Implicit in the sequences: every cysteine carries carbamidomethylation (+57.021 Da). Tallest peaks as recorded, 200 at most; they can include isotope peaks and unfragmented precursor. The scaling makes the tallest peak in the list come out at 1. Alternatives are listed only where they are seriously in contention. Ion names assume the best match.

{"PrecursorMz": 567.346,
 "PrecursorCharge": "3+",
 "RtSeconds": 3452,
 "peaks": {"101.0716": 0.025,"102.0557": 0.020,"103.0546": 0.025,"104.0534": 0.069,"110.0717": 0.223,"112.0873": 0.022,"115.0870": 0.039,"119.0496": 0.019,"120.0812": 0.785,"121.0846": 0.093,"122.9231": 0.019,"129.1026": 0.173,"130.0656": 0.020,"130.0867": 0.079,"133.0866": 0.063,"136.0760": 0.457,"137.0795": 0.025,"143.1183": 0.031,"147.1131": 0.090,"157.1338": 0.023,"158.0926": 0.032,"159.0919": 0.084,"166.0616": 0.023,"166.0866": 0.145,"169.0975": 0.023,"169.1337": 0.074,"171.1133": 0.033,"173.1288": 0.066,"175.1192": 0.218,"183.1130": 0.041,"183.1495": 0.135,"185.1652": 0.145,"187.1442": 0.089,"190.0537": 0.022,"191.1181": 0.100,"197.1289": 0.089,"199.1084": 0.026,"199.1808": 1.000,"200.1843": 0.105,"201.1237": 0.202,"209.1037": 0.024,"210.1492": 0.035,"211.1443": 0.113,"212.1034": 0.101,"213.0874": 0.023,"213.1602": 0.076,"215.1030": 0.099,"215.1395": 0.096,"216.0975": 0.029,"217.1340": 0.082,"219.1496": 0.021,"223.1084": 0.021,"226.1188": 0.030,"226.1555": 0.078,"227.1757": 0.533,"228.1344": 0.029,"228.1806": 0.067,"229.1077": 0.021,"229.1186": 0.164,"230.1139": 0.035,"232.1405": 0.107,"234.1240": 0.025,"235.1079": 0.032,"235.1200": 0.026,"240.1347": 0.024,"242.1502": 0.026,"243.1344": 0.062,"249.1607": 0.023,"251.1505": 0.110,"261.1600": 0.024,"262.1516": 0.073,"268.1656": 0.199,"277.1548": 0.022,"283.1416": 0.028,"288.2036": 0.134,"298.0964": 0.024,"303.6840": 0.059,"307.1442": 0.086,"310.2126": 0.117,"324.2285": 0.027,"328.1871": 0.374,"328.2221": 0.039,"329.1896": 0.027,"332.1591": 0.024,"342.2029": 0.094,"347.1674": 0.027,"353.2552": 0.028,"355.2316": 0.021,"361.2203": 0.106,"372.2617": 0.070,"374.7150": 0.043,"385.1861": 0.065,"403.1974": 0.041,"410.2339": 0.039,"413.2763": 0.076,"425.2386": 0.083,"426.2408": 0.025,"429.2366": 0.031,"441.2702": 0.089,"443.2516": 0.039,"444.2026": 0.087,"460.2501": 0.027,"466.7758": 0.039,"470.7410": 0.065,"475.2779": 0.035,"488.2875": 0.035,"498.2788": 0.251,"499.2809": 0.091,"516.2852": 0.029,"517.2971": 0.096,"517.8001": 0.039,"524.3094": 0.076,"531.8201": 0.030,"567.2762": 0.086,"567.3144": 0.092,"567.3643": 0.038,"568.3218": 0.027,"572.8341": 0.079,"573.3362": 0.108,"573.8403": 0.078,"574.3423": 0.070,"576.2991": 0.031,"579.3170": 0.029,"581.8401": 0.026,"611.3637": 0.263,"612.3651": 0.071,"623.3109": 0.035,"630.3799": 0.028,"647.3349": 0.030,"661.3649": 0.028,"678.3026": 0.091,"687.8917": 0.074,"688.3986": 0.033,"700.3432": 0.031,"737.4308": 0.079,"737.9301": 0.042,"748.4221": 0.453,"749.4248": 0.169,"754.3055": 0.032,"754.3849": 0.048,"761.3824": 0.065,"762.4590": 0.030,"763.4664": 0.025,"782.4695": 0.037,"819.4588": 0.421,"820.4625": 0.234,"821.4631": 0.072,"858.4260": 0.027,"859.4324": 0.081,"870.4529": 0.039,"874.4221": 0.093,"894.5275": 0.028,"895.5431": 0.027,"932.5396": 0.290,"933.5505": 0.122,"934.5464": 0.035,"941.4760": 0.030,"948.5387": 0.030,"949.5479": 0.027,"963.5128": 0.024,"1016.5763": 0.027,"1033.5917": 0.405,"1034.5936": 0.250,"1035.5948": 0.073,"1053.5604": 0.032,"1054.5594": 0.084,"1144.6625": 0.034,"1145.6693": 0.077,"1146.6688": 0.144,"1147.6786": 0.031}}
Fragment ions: a2 199.1808; b2 227.1757; y6 748.4221; y7 819.4588; y9 1033.5917; LVD internal 328.1871; y8 932.5396; y5 611.3637; y4 498.2788; y9 isotope 1034.5936; y7 isotope 820.4625; imm(H) 110.0717; y1 175.1192; DL-28 internal 201.1237; y6 isotope 749.4248; DL internal 229.1186; LV-28 internal 185.1652; y10 1146.6688; y8 isotope 933.5505; LLT-18 internal 310.2126; HL internal 251.1505; y3 361.2203; a2 isotope 200.1843; VD internal 215.1030; LT internal 215.1395; y9^2 517.2971; DLL internal 342.2029; y4 isotope 499.2809; b4 441.2702; LT-28 internal 187.1442; LT-18 internal 197.1289; y13^2 737.4308; a4 413.2763; LV internal 213.1602; y12^2 687.8917; y2 262.1516; y9 2nd isotope 1035.5948; y7 2nd isotope 821.4631; y5 isotope 612.3651; b2 isotope 228.1806; y6^2 374.7150; y13^2 isotope 737.9301; LLT internal 328.2221; DLLT internal 443.2516; y8^2 466.7758; y7^2 410.2339; y9^2 isotope 517.8001; y8 2nd isotope 934.5464; y12^2 isotope 688.3986; y1-17 158.0926; y10 isotope 1147.6786; y11^2 630.3799; LVD internal isotope 329.1896; AH internal 209.1037; imm(R-17) 112.0873
Sequences that fit:
  ILVDLLTLAHLHVSR (confidence 0.99)
PTMs: none; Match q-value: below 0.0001; Species: Homo sapiens; Precursor neutral mass: 1699.016 Da; Order not shown by the fragments: none

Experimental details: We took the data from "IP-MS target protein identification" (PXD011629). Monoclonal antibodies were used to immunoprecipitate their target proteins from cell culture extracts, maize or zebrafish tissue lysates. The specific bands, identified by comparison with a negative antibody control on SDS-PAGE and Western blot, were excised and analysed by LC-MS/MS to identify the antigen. Sample conditions: material: SDS-PAGE gel band of immunoprecipitate; treatment: immunoprecipitation with monoclonal antibody; extract: antibody pull-down, in-gel digest. The proteins were cleaved with trypsin. Fragment ions were generated by HCD.